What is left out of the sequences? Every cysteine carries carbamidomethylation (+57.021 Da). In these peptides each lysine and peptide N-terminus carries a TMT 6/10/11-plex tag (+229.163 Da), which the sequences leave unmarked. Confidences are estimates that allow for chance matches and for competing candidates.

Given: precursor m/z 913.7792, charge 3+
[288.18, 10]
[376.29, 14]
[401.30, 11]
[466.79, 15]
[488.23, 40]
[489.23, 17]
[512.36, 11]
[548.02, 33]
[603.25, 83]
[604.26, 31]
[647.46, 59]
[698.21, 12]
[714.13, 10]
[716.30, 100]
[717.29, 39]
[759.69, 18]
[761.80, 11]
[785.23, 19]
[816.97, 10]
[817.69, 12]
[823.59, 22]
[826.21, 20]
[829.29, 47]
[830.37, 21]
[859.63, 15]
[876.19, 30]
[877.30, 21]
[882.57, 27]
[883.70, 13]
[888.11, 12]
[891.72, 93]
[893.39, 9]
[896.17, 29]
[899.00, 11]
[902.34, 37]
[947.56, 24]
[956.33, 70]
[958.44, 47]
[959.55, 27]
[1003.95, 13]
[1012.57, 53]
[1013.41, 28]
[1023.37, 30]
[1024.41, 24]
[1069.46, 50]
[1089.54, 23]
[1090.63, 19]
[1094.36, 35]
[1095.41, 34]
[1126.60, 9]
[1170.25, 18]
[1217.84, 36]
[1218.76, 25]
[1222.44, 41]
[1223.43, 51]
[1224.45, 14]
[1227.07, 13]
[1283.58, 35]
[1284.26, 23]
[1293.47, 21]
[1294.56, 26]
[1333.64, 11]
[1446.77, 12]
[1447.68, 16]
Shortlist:
- ELDECFAQANDQMEILDSLIR (confidence 0.99)
Calculated monoisotopic mass: 2738.3094 Da
Error: +2.3 ppm
Intensity explained: 61%
Bond coverage: 14 of 20
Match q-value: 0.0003
From protein: Desmoplakin (DSP, P15924)
Neutral mass: 2738.316 Da
Assignments: 288.18 = y2+ | 401.30 = y3+ | 488.23 = y4+ | 489.23 = y4+ iso1 | 603.25 = y5+ | 604.26 = y5+ iso1 | 698.21 = b4-H2O+ or y6-H2O+ | 716.30 = y6+ or b4+ | 759.69 = y13++ | 761.80 = b11++ | 816.97 = b12-H2O++ | 823.59 = y14++ | 826.21 = b12++ | 829.29 = y7+ | 830.37 = y7+ iso1 | 876.19 = b5+ | 877.30 = b5+ iso1 | 891.72 = b13++ | 956.33 = b14++ | 958.44 = y8+ | 959.55 = y8+ iso1 | 1012.57 = y17++ or b15++ | 1023.37 = b6+ | 1024.41 = b6+ iso1 | 1069.46 = b16++ | 1089.54 = y9+ | 1090.63 = y9+ iso1 | 1094.36 = b7+ | 1126.60 = b17++ | 1170.25 = b18++ | 1222.44 = b8+ | 1283.58 = b20++ | 1293.47 = b9+

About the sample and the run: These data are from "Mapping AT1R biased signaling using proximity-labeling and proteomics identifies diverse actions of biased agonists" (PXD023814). The origin of the sample is Homo sapiens. Recorded for this sample: material: cells (streptavidin-enriched proximity-labeled proteins); genotype: doxycycline-inducible AT1R-APEX overexpression; extract: biotin-streptavidin enrichment; method: TMT multiplexed labeling, Orbitrap. Peptides were produced with trypsin as the protease. Method used for fragmentation: CID. Fragment m/z values are accurate only to about 0.5.